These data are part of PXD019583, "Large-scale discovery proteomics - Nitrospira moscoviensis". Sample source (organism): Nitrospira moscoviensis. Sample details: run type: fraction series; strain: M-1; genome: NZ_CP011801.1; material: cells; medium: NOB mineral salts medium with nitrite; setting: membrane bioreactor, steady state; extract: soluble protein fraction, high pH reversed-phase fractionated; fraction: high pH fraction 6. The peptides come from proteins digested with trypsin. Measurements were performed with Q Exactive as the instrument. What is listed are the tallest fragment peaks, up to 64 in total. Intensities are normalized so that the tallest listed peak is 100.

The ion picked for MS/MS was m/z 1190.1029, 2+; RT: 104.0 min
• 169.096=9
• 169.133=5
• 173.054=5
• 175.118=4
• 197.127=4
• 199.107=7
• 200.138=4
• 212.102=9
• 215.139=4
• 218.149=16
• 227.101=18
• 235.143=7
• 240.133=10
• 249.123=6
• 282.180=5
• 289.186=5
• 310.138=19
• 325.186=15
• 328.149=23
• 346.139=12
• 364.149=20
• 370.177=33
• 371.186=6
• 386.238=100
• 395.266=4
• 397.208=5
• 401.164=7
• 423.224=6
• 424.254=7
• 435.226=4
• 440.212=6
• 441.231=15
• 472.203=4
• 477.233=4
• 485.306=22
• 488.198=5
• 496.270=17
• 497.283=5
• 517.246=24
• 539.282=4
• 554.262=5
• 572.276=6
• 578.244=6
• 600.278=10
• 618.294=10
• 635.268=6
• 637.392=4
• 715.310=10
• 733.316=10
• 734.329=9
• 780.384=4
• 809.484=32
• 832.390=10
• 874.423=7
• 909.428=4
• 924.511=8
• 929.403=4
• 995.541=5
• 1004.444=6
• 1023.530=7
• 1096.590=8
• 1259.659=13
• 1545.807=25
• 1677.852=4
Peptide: C[Carbamidomethyl]IIFTDVDGVYTADPNIVPAAK
Reliability: 0.90
Modifications: carbamidomethylation on C1
Monoisotopic mass: 2378.1828 Da
Explained intensity: 41%
Cleavages seen: 9 of 21
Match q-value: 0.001
Protein match: Aspartokinase (lysC, A0A0K2GIY5)
Location: 169-190
Protein's organism: Nitrospira moscoviensis
Stretches of unproven order: C1-V10, P15-I17, A21-K22
Fragment assignments: y4 at 386.238, y8 at 809.484, y5 at 485.306, FTD internal at 364.149, y2 at 218.149, PNI internal at 325.186, y12 at 1259.659, FTD-H2O internal at 346.139, PAA internal at 240.133, y11 at 1096.590, y9 at 924.511, PNIV internal at 424.254, DPNI internal at 440.212, y3 at 289.186, y10 at 995.541, IFTD internal at 477.233, y2-H2O at 200.138